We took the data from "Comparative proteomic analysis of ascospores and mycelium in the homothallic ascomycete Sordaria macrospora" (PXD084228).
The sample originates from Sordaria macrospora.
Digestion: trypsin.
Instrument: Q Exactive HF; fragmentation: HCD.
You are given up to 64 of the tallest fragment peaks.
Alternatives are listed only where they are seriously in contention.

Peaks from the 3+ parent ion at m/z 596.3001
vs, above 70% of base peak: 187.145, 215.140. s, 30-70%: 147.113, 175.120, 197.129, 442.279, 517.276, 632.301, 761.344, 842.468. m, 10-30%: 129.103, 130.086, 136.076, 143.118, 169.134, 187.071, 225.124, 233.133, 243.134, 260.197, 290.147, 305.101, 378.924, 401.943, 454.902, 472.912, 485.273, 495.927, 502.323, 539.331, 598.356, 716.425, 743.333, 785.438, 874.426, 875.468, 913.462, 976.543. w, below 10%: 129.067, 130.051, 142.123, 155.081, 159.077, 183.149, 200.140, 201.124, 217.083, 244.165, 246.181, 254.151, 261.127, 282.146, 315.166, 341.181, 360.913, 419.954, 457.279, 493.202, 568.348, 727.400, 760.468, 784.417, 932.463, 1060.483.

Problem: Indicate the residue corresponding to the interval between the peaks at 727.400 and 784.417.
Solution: The two peaks differ by 57.017; this matches glycine (G), residue mass 57.021.

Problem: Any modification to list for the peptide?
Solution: No, nothing to report.

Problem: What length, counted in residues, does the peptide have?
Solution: Length: 16 residues.

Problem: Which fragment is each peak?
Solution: 175.120 = y1 | 200.140 = b2 | 290.147 = y2 | 315.166 = b3 | 457.279 = a5 | 485.273 = b5 | 517.276 = y4 | 598.356 = b6 | 632.301 = y5 | 727.400 = b7 | 743.333 = y6-H2O | 761.344 = y6 | 784.417 = b8 | 874.426 = y7 | 913.462 = b9 | 1060.483 = y9

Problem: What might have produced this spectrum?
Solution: KADAVLEGELEDNLDR, probability 99%

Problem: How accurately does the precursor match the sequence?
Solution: Expected m/z 596.2988; deviation +2.2 ppm.

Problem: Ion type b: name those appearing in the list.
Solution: b2, b3, b5, b6, b7, b8 and b9.